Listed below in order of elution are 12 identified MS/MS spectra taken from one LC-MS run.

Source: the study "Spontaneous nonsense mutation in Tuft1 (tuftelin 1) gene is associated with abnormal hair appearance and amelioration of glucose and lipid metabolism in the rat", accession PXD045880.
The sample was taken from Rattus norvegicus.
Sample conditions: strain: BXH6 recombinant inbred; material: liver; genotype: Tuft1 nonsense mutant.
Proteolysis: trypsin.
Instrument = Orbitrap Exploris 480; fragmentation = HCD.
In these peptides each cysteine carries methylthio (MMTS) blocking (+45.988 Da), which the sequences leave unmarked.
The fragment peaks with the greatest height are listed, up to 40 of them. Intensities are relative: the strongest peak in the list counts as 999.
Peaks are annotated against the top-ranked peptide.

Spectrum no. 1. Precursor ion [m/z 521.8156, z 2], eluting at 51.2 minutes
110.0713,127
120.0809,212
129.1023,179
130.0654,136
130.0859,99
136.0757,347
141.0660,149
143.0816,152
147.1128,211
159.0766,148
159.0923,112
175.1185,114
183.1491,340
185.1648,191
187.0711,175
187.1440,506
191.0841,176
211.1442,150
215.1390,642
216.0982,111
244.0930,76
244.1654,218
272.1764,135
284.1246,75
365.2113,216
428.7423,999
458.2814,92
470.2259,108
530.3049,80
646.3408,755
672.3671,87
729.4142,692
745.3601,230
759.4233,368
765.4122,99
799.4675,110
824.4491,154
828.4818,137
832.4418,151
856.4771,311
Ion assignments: y(1)+ at 147.1128, y(7)+ at 729.4142, y(7)++ at 365.2113, y(8)+ at 828.4818, b(2)+ at 215.1390, y(1)-H2O+ at 129.1023, y(1)-NH3+ at 130.0859, b(8)-H2O+ at 765.4122, a(2)+ at 187.1440, PATEA internal at 470.2259
Rank 1: TLVPATEAIK [0.90]
Elemental formula: C47H83N11O15
Theoretical neutral mass: 1041.6070 Da
Matched intensity: 31%
Backbone bonds with an ion: 3 of 9
Precursor neutral mass: 1041.617 Da
Further peaks fit a co-eluting peptide: ADPLGLEAEK [z=2] - b(2)+ at 187.0711, b(3)+ at 284.1246, y(6)+ at 646.3408, y(7)+ at 759.4233, y(8)+ at 856.4771

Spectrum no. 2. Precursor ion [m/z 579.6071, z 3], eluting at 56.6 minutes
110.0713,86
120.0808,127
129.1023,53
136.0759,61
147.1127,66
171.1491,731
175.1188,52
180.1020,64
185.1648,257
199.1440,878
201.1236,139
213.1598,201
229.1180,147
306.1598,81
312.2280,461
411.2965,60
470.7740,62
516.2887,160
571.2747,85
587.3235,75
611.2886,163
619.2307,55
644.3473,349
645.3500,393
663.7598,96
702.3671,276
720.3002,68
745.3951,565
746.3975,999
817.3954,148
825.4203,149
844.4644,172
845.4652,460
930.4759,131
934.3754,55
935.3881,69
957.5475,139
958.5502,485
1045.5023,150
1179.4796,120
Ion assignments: y(1)+ at 147.1127, y(5)+ at 619.2307, y(8)+ at 934.3754, y(11)+ at 1179.4796, y(12)++ at 663.7598, y(13)++ at 720.3002, b(2)+ at 199.1440, b(4)+ at 411.2965, y(1)-H2O+ at 129.1023, a(2)+ at 171.1491, immonium H at 110.0713
Rank 1: VVVLM(+15.99)GSTSDLGHCEK [0.90]
Elemental formula: C71H121N19O25S3
Theoretical neutral mass: 1735.7943 Da
Matched intensity: 26%
Backbone bonds with an ion: 7 of 15
Precursor neutral mass: 1735.799 Da
Further peaks fit a co-eluting peptide: VVLVTGAGGGLGR [z=2] - y(1)+ at 175.1188, b(3)+ at 312.2280, y(6)+ at 516.2887, y(7)+ at 587.3235, y(8)+ at 644.3473, y(9)+ at 745.3951, y(10)+ at 844.4644, y(11)+ at 957.5475

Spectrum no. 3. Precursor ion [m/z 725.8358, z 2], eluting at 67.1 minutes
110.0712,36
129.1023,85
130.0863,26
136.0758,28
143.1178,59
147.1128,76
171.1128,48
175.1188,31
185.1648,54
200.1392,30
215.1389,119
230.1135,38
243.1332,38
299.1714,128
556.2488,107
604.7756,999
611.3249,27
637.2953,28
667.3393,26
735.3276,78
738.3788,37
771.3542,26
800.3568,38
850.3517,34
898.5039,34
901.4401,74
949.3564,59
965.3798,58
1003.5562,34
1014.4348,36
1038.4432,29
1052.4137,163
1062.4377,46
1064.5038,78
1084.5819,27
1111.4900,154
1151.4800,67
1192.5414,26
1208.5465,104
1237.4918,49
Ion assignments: y(1)+ at 147.1128, y(6)+ at 771.3542, y(8)+ at 1014.4348, y(9)+ at 1111.4900, y(9)++ at 556.2488, y(10)+ at 1208.5465, y(10)++ at 604.7756, b(2)+ at 243.1332, y(1)-H2O+ at 129.1023, y(1)-NH3+ at 130.0863, a(2)+ at 215.1389, PPDQAQ internal at 637.2953, immonium Y at 136.0758
Rank 1: ELPPDQAQYCIK [0.90]
Elemental formula: C63H99N15O20S2
Theoretical neutral mass: 1449.6632 Da
Matched intensity: 56%
Backbone bonds with an ion: 5 of 11
Precursor neutral mass: 1449.657 Da
Further peaks fit a co-eluting peptide: GVTQYYAYVTER [z=2] - y(1)+ at 175.1188, y(5)+ at 667.3393, y(6)+ at 738.3788, y(7)+ at 901.4401, y(8)+ at 1064.5038

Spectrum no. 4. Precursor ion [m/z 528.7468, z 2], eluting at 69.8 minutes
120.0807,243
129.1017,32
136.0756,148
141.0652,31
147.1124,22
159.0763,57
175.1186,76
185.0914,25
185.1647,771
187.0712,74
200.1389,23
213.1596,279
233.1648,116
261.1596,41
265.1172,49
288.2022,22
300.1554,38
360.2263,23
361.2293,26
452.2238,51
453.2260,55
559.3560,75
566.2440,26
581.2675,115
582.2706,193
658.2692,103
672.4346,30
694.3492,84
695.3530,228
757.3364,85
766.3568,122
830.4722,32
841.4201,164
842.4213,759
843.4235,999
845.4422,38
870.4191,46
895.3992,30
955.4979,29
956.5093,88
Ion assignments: y(1)+ at 147.1124, y(5)+ at 658.2692, y(6)+ at 757.3364, y(7)+ at 870.4191, b(2)+ at 187.0712, b(3)+ at 300.1554, y(1)-H2O+ at 129.1017, a(2)+ at 159.0763, immonium F at 120.0807
Rank 1: GELVTNCFK [0.90]
Elemental formula: C45H73N11O14S2
Theoretical neutral mass: 1055.4780 Da
Matched intensity: 13%
Backbone bonds with an ion: 4 of 8
Precursor neutral mass: 1055.479 Da
Further peaks fit a co-eluting peptide: VIFLENYR [z=2] - y(1)+ at 175.1186, b(2)+ at 213.1596, b(3)+ at 360.2263, y(3)+ at 452.2238, y(4)+ at 581.2675, y(5)+ at 694.3492, y(6)+ at 841.4201

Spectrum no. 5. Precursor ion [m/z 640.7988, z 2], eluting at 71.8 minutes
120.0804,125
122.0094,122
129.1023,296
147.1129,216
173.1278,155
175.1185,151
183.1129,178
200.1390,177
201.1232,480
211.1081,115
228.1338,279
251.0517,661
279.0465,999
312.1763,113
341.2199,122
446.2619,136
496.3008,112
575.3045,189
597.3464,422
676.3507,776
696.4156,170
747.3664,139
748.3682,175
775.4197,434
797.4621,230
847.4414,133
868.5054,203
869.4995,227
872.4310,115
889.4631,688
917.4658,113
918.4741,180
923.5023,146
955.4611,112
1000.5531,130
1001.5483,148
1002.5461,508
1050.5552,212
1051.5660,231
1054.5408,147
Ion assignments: y(1)+ at 147.1129, y(4)+ at 446.2619, y(5)+ at 575.3045, y(6)+ at 676.3507, y(7)+ at 775.4197, y(8)+ at 889.4631, y(9)+ at 1002.5461, b(2)+ at 279.0465, y(1)-H2O+ at 129.1023, y(8)-NH3+ at 872.4310, a(1)+ at 122.0094, a(2)+ at 251.0517, VT-CO internal at 173.1278, VT-H2O internal at 183.1129, LN-CO internal at 200.1390, VT internal at 201.1232, LN internal at 228.1338
Rank 1: CELNVTEDALK [0.99]
Elemental formula: C52H89N13O20S2
Theoretical neutral mass: 1279.5788 Da
Matched intensity: 62%
Backbone bonds with an ion: 7 of 10
Precursor neutral mass: 1279.583 Da

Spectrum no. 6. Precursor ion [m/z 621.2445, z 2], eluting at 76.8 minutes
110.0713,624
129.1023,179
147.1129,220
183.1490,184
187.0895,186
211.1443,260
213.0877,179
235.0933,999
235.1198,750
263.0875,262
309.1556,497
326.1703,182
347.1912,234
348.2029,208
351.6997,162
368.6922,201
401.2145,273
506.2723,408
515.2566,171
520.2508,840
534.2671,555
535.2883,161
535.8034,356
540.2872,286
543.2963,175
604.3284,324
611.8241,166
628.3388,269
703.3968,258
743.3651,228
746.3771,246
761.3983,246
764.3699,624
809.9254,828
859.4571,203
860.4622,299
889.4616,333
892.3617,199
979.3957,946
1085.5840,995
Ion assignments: y(3)+ at 401.2145, y(4)+ at 515.2566, y(5)+ at 628.3388, y(6)+ at 743.3651, y(7)+ at 892.3617, y(8)+ at 979.3957, b(2)+ at 263.0875, a(2)+ at 235.0933
Rank 1: CLSCDLNPER [0.99]
Elemental formula: C47H80N14O17S4
Theoretical neutral mass: 1240.4709 Da
Matched intensity: 23%
Backbone bonds with an ion: 6 of 9
Precursor neutral mass: 1240.474 Da

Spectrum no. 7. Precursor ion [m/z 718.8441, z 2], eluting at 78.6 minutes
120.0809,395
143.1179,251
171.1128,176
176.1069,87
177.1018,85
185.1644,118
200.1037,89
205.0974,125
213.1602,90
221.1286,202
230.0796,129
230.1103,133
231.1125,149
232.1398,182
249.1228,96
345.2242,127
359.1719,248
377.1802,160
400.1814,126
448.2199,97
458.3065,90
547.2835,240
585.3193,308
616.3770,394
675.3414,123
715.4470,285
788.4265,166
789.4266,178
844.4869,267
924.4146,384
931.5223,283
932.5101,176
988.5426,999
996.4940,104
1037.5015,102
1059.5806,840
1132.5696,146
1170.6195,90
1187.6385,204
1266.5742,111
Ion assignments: y(8)+ at 924.4146, y(9)+ at 1037.5015, y(11)+ at 1266.5742, b(2)+ at 171.1128, b(4)+ at 400.1814, a(2)+ at 143.1179
Rank 1: AVNDLGTVEIECK [0.90]
Elemental formula: C59H101N15O22S2
Theoretical neutral mass: 1435.6687 Da
Matched intensity: 13%
Backbone bonds with an ion: 3 of 12
Precursor neutral mass: 1435.674 Da

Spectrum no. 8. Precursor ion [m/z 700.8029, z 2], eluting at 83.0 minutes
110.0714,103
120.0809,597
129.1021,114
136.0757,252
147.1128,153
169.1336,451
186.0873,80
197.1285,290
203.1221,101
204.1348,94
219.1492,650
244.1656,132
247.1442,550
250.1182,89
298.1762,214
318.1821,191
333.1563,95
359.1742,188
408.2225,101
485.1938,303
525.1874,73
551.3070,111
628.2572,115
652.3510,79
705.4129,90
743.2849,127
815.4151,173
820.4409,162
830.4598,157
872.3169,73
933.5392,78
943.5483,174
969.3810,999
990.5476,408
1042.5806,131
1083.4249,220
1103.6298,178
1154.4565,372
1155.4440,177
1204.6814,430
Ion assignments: y(1)+ at 147.1128, y(2)+ at 204.1348, y(4)+ at 408.2225, y(6)+ at 628.2572, y(7)+ at 743.2849, y(9)+ at 969.3810, y(9)++ at 485.1938, y(10)+ at 1083.4249, y(11)+ at 1154.4565, b(2)+ at 247.1442, b(3)+ at 318.1821, y(1)-H2O+ at 129.1021, a(2)+ at 219.1492, AN internal at 186.0873, FAN internal at 333.1563, immonium F at 120.0809
Rank 1: VFANPEDCAGFGK [0.99]
Elemental formula: C61H89N15O19S2
Theoretical neutral mass: 1399.5901 Da
Matched intensity: 52%
Backbone bonds with an ion: 8 of 12
Precursor neutral mass: 1399.591 Da

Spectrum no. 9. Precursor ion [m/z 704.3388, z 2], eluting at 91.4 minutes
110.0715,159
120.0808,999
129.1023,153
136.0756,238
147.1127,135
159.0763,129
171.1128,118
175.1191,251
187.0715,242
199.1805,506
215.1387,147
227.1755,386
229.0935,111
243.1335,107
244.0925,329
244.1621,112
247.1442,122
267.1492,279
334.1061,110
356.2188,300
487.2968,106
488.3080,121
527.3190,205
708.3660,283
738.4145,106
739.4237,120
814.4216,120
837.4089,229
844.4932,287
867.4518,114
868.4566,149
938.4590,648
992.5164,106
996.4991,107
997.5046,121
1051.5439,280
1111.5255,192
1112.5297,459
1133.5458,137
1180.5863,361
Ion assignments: y(1)+ at 147.1127, y(5)+ at 527.3190, y(8)+ at 844.4932, b(2)+ at 187.0715, y(1)-H2O+ at 129.1023, a(2)+ at 159.0763, immonium F at 120.0808
Rank 1: EGCEVGFIPSPVK [0.90]
Elemental formula: C62H98N14O19S2
Theoretical neutral mass: 1406.6574 Da
Matched intensity: 23%
Backbone bonds with an ion: 4 of 12
Precursor neutral mass: 1406.663 Da
Further peaks fit a co-eluting peptide: LLEITEGSEFLR [z=2] - y(1)+ at 175.1191, b(2)+ at 227.1755, b(3)+ at 356.2188, y(6)+ at 708.3660, y(7)+ at 837.4089, y(8)+ at 938.4590, y(9)+ at 1051.5439, y(10)+ at 1180.5863

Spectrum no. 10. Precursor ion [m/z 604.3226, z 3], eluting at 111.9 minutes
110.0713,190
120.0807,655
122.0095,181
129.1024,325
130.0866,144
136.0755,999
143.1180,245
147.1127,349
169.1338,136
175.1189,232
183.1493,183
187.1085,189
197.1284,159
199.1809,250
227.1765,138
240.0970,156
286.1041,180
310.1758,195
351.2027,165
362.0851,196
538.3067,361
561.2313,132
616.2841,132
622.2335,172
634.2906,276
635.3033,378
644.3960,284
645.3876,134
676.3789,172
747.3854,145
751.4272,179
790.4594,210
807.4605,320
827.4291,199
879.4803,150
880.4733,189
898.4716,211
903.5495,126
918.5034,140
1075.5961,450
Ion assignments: y(1)+ at 147.1127, y(6)+ at 644.3960, y(7)+ at 807.4605, b(5)+ at 634.2906, y(1)-H2O+ at 129.1024, y(1)-NH3+ at 130.0866, b(5)-H2O+ at 616.2841, immonium F at 120.0807, immonium Y at 136.0755
Rank 1: EM(+15.99)FPIIEQYGDILVK [0.90]
Elemental formula: C84H131N17O25S
Theoretical neutral mass: 1809.9223 Da
Matched intensity: 36%
Backbone bonds with an ion: 4 of 14
Precursor neutral mass: 1809.946 Da

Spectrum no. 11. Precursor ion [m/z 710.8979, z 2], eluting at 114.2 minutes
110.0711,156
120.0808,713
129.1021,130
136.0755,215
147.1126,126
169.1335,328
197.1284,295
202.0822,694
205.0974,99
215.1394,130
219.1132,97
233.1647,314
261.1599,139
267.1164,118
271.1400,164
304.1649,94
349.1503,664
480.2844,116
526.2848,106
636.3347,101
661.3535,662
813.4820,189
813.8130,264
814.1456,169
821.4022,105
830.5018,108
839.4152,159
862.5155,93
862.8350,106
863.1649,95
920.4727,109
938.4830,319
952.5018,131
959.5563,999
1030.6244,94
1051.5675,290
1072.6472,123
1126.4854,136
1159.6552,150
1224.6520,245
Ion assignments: y(1)+ at 147.1126, y(5)+ at 636.3347, y(8)+ at 959.5563, y(8)++ at 480.2844, y(9)+ at 1072.6472, b(2)+ at 202.0822, b(3)+ at 349.1503, y(1)-H2O+ at 129.1021, immonium F at 120.0808
Rank 1: SNFLPLLNVEFK [0.99]
Elemental formula: C68H105N15O18
Theoretical neutral mass: 1419.7762 Da
Matched intensity: 39%
Backbone bonds with an ion: 5 of 11
Precursor neutral mass: 1419.781 Da

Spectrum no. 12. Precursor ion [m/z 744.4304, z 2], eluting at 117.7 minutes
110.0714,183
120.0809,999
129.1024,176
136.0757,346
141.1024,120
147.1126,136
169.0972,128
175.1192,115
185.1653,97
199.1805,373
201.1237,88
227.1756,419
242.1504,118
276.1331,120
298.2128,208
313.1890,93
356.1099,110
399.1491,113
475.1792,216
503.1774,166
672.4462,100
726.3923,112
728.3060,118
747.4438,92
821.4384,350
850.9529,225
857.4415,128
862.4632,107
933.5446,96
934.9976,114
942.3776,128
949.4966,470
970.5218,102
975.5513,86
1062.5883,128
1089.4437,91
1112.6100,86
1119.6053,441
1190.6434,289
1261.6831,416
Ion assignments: y(1)+ at 175.1192, y(6)+ at 672.4462, y(7)+ at 821.4384, y(8)+ at 949.4966, y(9)+ at 1062.5883, y(10)+ at 1119.6053, y(11)+ at 1190.6434, y(12)+ at 1261.6831, b(2)+ at 227.1756, b(3)+ at 298.2128, a(2)+ at 199.1805, LQ internal at 242.1504, LAAG internal at 313.1890
Rank 1: LLAAGLQCSALLLR [0.99]
Elemental formula: C65H118N18O17S2
Theoretical neutral mass: 1486.8364 Da
Matched intensity: 44%
Backbone bonds with an ion: 8 of 13
Precursor neutral mass: 1486.846 Da